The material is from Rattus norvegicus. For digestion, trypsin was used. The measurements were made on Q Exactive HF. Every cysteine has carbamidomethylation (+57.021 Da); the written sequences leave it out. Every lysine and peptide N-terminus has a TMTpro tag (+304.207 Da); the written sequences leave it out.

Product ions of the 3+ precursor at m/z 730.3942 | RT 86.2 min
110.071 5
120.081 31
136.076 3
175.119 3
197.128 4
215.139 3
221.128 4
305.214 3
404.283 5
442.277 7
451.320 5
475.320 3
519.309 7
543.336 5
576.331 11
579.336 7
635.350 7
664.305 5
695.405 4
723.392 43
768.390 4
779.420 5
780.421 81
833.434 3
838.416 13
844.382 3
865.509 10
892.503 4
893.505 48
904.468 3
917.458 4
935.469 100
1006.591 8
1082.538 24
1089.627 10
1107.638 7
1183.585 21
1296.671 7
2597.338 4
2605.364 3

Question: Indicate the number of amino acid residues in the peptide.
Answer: Number of residues: 18.

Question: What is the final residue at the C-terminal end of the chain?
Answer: Arginine, written R.

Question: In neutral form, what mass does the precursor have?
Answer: Evaluating 3 × (m/z − 1.00728) gives 2188.161 Da.

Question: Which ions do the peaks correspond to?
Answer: 175.12 is y1 +R, 442.28 is y4 +GLP, 579.34 is y5 +H, 838.42 is y8 +DGS, 935.47 is y9 +P, 1082.54 is y10 +F, 1183.59 is y11 +T, 1296.67 is y12 +L, 404.28 is b1 +V, 519.31 is b2 +D, 576.33 is b3 +G, 780.42 is b5 +FG, 893.51 is b6 +L, 1006.59 is b7 +L, 1107.64 is b8 +T, 917.46 is y9-H2O, 1089.63 is b8-H2O, 865.51 is a6, 197.13 is int. LT-H2O, 215.14 is int. LT, 110.07 is H immonium, 120.08 is F immonium, 305.21 is intact tag

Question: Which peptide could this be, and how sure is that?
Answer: VDGFGLLTFPDGSHGLPR 0.99